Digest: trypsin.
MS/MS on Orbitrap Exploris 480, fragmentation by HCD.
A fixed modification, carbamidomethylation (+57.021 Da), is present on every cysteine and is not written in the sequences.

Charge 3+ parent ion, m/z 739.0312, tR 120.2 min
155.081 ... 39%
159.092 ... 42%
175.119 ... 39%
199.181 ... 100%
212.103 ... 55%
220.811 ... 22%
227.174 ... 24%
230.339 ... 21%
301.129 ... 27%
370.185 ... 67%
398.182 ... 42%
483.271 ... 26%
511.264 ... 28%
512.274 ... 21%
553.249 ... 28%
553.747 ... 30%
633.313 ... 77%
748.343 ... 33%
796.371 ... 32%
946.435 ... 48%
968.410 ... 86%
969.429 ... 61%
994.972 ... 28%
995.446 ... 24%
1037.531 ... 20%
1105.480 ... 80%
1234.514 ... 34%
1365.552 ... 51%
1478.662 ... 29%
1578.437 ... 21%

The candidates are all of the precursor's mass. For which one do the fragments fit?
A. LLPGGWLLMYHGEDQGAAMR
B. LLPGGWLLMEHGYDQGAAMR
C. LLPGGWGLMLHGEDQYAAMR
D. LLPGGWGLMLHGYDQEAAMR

The answer is B, LLPGGWLLMEHGYDQGAAMR.

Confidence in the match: 99%
Assigned peaks: 175.119 is y_1 | 633.313 is y_6 | 748.343 is y_7 | 968.410 is y_9 | 1105.480 is y_10 | 553.249 is y_10(2+) | 1234.514 is y_11 | 1365.552 is y_12 | 1478.662 is y_13 | 796.371 is y_14(2+) | 946.435 is y_17(2+) | 994.972 is y_18(2+) | 227.174 is b_2 | 199.181 is a_2 | 155.081 is int PG | 212.103 is int PGG | 301.129 is int GGW | 398.182 is int PGGW | 511.264 is int PGGWL | 159.092 is imm W | 553.747 is y_10(2+) iso1